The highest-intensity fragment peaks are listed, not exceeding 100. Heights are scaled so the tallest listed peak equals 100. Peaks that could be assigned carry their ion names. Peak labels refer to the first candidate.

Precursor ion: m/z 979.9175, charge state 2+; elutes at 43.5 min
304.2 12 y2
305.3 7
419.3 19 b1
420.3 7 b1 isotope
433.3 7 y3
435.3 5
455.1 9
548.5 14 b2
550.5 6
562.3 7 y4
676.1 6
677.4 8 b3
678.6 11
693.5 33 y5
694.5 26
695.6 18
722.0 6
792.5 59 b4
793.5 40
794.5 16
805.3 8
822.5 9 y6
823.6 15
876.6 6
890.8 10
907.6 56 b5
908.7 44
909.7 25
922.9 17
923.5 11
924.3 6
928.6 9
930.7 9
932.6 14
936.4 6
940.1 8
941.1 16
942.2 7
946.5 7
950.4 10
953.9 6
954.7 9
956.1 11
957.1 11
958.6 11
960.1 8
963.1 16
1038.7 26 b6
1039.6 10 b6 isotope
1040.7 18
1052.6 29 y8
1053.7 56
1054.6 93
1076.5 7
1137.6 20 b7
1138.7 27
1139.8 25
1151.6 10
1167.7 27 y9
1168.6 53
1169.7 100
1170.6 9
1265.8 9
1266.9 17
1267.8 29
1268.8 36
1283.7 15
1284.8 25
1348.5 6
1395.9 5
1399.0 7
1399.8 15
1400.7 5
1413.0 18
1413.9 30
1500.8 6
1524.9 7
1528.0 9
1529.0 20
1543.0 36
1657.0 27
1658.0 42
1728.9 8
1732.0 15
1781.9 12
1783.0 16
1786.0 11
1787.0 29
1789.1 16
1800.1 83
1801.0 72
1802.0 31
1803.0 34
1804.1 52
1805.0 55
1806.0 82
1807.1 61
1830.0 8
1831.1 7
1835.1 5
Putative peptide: [+304.2071]-NEEDDMVEMEEER
Estimated confidence: 0.90
Modifications: a TMTpro tag on the N-terminus; Monoisotopic mass: 1957.8206 Da; Bonds covered: 11 of 12; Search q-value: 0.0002; Protein match: Nucleobindin-2 (NUCB2, P80303); Residues: 282-294; Taxon: Homo sapiens; Measured neutral mass: 1957.820 Da; Order taken from the database: E12-R13

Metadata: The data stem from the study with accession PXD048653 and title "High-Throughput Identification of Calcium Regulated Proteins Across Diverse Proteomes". The material is from Homo sapiens. Recorded for this sample: strain: HEK293T; material: cell lysate, soluble fraction after heating; treatment: thermal gradient 42-62 °C (PISA). Peptides were produced with trypsin as the protease. Which instrument and fragmentation? Orbitrap Eclipse and CID. Fragment m/z values are accurate only to about 0.5.